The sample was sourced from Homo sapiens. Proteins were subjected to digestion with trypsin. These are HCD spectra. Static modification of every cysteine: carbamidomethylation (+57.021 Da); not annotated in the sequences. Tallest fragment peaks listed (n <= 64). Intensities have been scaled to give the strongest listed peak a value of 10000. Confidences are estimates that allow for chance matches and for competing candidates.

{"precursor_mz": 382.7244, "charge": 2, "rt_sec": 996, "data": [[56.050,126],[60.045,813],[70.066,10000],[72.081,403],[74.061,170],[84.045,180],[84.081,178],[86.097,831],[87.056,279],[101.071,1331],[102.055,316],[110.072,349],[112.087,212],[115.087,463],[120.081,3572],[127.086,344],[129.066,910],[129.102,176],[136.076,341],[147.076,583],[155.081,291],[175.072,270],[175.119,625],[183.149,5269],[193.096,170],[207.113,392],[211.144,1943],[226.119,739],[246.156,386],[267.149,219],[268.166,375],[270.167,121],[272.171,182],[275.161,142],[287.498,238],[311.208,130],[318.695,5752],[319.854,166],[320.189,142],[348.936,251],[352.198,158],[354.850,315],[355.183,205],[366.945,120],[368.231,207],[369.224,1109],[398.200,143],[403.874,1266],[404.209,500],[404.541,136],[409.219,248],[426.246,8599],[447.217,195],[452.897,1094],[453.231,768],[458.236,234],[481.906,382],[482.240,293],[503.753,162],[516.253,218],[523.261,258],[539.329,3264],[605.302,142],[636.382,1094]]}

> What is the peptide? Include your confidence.
GAPLGPPR
Match probability: 99%

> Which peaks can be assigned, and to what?
175.119 = y(1); 272.171 = y(2); 369.224 = y(3); 426.246 = y(4); 539.329 = y(5); 270.167 = y(5)^2+; 636.382 = y(6); 318.695 = y(6)^2+; 129.066 = b(2); 226.119 = b(3); 352.198 = y(3)-17; 409.219 = y(4)-17; 101.071 = a(2); 127.086 = int GP-28; 155.081 = int GP; 183.149 = int PL-28; 211.144 = int PL; 268.166 = int PLG; 70.066 = immonium P; 86.097 = immonium L/I; 112.087 = immonium R-17

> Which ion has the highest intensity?
The ion at m/z 70.066 is immonium P, corresponding to the immonium ion of proline.

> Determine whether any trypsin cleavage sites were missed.
Zero missed sites.

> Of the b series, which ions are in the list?
b2 and b3.